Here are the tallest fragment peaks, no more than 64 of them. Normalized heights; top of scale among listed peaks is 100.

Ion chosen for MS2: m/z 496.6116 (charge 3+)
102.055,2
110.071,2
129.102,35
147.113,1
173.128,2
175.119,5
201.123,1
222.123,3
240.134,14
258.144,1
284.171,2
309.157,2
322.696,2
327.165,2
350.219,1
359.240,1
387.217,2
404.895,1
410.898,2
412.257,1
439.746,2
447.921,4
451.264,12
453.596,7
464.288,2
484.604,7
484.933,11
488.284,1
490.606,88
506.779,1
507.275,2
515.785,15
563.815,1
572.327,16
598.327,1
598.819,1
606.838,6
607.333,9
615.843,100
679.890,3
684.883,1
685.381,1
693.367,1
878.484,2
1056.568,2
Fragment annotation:
175.119,y1 +R
359.240,y3 +AL
488.284,y4 +E
322.696,y5++ +R
387.217,y6++ +E
451.264,y7++ +K
515.785,y8++ +E
572.327,y9++ +L
615.843,y10++ +S
410.898,y10+++
679.890,y11++ +K
453.596,y11+++
258.144,b2 +EK
506.779,y8-H2O++
507.275,y8-NH3++
563.815,y9-NH3++
606.838,y10-H2O++
607.333,y10-NH3++
240.134,b2-H2O
327.165,b3-H2O
102.055,a1
490.606,p-H2O+++
173.128,SL-CO internal
201.123,SL internal
Match: EKSLEKEREALR [high]
Modifications: none
Chemical formula: C62H110N20O22
Calculated mass: 1486.8104 Da
Backbone bonds with an ion: 10 of 11
Protein: Uncharacterized protein (Amuc_1473, B2UL22)
Neutral mass: 1486.813 Da
Order not fixed by the main ion series: A10-L11

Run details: Sample species: Akkermansia muciniphila ATCC BAA-835. Sample conditions: strain: MucT (ATCC BAA-835); material: cells; medium: basal medium; treatment: vehicle control; time: 21 h. Proteins were subjected to digestion with trypsin. Measured on Orbitrap Exploris 480 (HCD).